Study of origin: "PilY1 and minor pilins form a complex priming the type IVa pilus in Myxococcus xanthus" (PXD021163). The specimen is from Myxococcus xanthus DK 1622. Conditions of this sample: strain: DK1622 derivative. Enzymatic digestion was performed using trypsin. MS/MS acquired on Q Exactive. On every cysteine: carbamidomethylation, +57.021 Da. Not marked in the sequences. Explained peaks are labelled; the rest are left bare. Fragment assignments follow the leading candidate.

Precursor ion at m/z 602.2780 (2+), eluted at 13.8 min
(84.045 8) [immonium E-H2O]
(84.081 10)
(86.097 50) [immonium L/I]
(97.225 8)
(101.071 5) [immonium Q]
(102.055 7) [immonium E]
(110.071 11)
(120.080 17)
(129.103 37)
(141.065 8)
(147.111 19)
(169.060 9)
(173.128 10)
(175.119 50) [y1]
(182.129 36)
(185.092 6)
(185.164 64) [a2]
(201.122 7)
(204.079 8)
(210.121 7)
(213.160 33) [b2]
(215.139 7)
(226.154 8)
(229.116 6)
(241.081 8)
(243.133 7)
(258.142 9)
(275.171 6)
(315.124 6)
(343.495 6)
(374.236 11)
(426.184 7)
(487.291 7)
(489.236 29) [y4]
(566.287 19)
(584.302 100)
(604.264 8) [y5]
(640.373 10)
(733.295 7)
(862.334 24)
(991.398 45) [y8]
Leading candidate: VLEEEDAQDR
Certainty: fairly high
Calculated monoisotopic mass: 1202.5415 Da
Precursor mass error: -0.1 ppm
Share of listed intensity explained: 41%
Cleavages seen: 4 of 9
Protein's organism: Myxococcus xanthus
Precursor neutral mass: 1202.541 Da
Order not fixed by the main ion series: V1-L2, A7-D9